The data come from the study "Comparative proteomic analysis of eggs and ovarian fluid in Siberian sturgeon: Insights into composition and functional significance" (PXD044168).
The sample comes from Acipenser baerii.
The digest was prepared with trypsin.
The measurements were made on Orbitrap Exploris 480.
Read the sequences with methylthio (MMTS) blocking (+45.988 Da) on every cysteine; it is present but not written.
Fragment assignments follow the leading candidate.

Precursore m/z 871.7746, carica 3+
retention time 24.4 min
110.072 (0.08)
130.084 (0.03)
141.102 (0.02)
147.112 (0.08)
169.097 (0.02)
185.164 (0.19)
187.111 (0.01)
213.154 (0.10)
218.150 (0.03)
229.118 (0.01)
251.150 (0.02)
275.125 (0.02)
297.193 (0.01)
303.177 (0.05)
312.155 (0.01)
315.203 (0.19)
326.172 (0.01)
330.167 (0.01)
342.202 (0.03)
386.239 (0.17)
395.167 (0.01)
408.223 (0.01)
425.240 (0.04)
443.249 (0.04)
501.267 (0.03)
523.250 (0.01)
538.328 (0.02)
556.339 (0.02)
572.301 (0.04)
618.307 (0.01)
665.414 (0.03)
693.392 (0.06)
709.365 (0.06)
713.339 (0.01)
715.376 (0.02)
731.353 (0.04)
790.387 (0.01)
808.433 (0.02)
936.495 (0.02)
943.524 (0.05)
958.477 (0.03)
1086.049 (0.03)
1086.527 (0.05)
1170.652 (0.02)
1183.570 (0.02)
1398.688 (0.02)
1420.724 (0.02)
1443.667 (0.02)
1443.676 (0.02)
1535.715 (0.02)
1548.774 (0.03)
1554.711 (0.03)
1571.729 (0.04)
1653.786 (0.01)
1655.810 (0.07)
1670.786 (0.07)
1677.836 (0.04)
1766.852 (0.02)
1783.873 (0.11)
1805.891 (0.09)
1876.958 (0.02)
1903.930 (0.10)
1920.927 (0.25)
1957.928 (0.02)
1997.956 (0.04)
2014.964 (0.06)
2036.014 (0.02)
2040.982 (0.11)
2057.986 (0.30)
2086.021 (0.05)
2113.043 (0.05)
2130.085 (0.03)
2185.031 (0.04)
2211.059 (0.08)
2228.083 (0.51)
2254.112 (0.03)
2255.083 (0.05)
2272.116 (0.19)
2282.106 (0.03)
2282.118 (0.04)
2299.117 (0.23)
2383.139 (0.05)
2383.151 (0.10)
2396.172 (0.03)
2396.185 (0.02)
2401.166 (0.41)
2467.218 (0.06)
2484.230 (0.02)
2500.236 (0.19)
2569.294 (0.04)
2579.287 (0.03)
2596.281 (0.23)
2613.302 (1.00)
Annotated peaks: no assignments
Putative peptide: no confident match
Neutral mass: 2612.302 Da